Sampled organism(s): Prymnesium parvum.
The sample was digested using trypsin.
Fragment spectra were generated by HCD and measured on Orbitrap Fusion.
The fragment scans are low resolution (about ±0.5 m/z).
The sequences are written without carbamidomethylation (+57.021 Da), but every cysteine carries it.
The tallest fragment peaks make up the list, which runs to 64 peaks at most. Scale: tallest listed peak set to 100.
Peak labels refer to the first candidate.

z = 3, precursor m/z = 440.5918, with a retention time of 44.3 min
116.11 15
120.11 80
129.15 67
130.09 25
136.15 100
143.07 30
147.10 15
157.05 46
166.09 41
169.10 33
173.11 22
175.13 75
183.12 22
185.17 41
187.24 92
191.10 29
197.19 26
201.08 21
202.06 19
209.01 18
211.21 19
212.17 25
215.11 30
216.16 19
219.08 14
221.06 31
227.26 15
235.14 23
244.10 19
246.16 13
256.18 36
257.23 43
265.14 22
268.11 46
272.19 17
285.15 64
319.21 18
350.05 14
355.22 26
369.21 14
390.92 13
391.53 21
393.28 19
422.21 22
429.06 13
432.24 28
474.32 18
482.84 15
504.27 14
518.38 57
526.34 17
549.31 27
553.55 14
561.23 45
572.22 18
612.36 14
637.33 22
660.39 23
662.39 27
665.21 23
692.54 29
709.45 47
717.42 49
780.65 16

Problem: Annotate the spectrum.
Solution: 175.13 [y1 +R], 272.19 [y2 +P], 612.36 [y5 +ALR], 709.45 [y6 +P], 780.65 [y7 +A], 390.92 [y7++], 482.84 [y9++ +AI], 518.38 [y10++ +A], 285.15 [b2 +FH], 143.07 [b2++], 157.05 [y1-H2O], 257.23 [a2], 120.11 [immonium F]

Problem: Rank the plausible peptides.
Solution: {"FHAAIAPALRPR": "high"}

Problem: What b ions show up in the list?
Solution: b2.

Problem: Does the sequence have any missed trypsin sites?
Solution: The peptide contains none.

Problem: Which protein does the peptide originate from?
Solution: Amino acid transporter transmembrane domain-containing protein (AB1Y20_023714, A0AB34JEG8), residues 246 to 257.